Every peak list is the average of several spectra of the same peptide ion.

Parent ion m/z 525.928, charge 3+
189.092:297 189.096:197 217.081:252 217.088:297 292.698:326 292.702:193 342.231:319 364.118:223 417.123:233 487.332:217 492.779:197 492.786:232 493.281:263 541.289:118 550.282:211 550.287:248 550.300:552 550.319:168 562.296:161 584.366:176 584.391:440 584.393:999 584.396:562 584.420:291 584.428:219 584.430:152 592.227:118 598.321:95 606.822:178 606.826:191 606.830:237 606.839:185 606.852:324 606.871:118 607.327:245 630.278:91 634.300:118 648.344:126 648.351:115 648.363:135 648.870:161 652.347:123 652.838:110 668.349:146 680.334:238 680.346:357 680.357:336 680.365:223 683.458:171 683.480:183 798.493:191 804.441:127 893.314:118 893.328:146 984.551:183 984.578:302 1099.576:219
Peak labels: 487.332 -> y4, 584.391 -> y5 +P, 292.698 -> y5^2+, 683.458 -> y6 +V, 342.231 -> y6^2+, 798.493 -> y7 +D, 984.551 -> y9 +GE, 492.779 -> y9^2+, 1099.576 -> y10 +D, 550.287 -> y10^2+, 606.830 -> y11^2+ +L, 680.346 -> y12^2+ +M[+15.9949], 217.081 -> b2 +SE, 364.118 -> b3 +M[+15.9949], 592.227 -> b5 +LD, 893.314 -> b8 +GED, 541.289 -> y10-18^2+, 598.321 -> y11-17^2+, 648.351 -> y12-64^2+, 189.092 -> a2, 417.123 -> internal DGED
ID: SEM[+15.9949]LDGEDVPLKAR
Confidence in the match: 99%
Next best: none
Mods: oxidation on M3 | Intensity explained: 36%

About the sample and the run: Taxon: Zea mays. Fragmentation was done with CID.